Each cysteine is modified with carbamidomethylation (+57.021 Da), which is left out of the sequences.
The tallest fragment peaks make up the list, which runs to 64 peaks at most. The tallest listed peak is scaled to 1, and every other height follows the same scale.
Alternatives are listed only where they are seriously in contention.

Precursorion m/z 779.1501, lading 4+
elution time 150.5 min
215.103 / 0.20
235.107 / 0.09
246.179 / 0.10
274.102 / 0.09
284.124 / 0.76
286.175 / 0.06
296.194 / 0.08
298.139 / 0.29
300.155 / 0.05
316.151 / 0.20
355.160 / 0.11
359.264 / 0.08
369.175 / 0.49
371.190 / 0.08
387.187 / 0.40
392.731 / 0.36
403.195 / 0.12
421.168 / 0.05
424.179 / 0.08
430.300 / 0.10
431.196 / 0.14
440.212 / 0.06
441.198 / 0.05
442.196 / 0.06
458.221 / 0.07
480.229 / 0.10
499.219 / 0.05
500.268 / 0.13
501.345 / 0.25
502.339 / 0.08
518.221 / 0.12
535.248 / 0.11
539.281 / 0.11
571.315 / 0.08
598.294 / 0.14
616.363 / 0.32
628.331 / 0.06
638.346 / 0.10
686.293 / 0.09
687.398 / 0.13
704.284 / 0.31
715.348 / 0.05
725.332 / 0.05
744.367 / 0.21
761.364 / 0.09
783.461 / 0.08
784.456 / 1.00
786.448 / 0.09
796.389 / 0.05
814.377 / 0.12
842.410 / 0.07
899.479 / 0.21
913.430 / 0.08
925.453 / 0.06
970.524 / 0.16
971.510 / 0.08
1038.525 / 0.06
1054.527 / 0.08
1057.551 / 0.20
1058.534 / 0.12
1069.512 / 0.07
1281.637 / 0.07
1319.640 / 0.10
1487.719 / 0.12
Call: DVTAIAGPASEGMLVTLPADFSADPAN(deam)AALVK
Confidence: 99%
Competing matches: none
Theoretical neutral mass: 3112.5638 Da
Share of listed intensity explained: 72%
Neutral mass: 3112.571 Da
Residues the ladder does not order: D1-V2, P8-G12, M13-L17, P18-A19, D20-F21, V31-K32
Peak identities:
215.103 / 0.20 <b2>
235.107 / 0.09 <int FS>
246.179 / 0.10 <y2>
274.102 / 0.09 <int SEG>
284.124 / 0.76 <int PAD>
286.175 / 0.06 <int TAI>
296.194 / 0.08 <n/a>
298.139 / 0.29 <b3-H2O>
300.155 / 0.05 <n/a>
316.151 / 0.20 <b3>
355.160 / 0.11 <int ADPA>
359.264 / 0.08 <y3>
369.175 / 0.49 <b4-H2O>
371.190 / 0.08 <int N(deam)AAL>
387.187 / 0.40 <b4>
392.731 / 0.36 <y8++>
403.195 / 0.12 <n/a>
421.168 / 0.05 <int ADFS>
424.179 / 0.08 <n/a>
430.300 / 0.10 <y4>
431.196 / 0.14 <int EGML>
440.212 / 0.06 <n/a>
441.198 / 0.05 <n/a>
442.196 / 0.06 <n/a>
458.221 / 0.07 <n/a>
480.229 / 0.10 <n/a>
499.219 / 0.05 <n/a>
500.268 / 0.13 <b5>
501.345 / 0.25 <y5>
502.339 / 0.08 <n/a>
518.221 / 0.12 <int PADFS>
535.248 / 0.11 <n/a>
539.281 / 0.11 <int PAN(deam)AAL>
571.315 / 0.08 <b6>
598.294 / 0.14 <n/a>
616.363 / 0.32 <y6>
628.331 / 0.06 <b7>
638.346 / 0.10 <n/a>
686.293 / 0.09 <n/a>
687.398 / 0.13 <y7>
704.284 / 0.31 <n/a>
715.348 / 0.05 <n/a>
725.332 / 0.05 <n/a>
744.367 / 0.21 <y15++>
761.364 / 0.09 <n/a>
783.461 / 0.08 <n/a>
784.456 / 1.00 <y8>
786.448 / 0.09 <n/a>
796.389 / 0.05 <n/a>
814.377 / 0.12 <n/a>
842.410 / 0.07 <n/a>
899.479 / 0.21 <y9>
913.430 / 0.08 <n/a>
925.453 / 0.06 <n/a>
970.524 / 0.16 <y10>
971.510 / 0.08 <n/a>
1038.525 / 0.06 <precursor+++>
1054.527 / 0.08 <n/a>
1057.551 / 0.20 <y11>
1058.534 / 0.12 <n/a>
1069.512 / 0.07 <b12>
1281.637 / 0.07 <n/a>
1319.640 / 0.10 <y13>
1487.719 / 0.12 <y15>

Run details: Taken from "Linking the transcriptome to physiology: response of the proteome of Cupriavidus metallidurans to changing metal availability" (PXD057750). Sample: Cupriavidus metallidurans CH34. Sample conditions: medium: Tris-buffered mineral salt medium with sodium gluconate. Digestion of the proteins employed trypsin. Mass spectrometer Orbitrap Exploris 480, fragmentation HCD.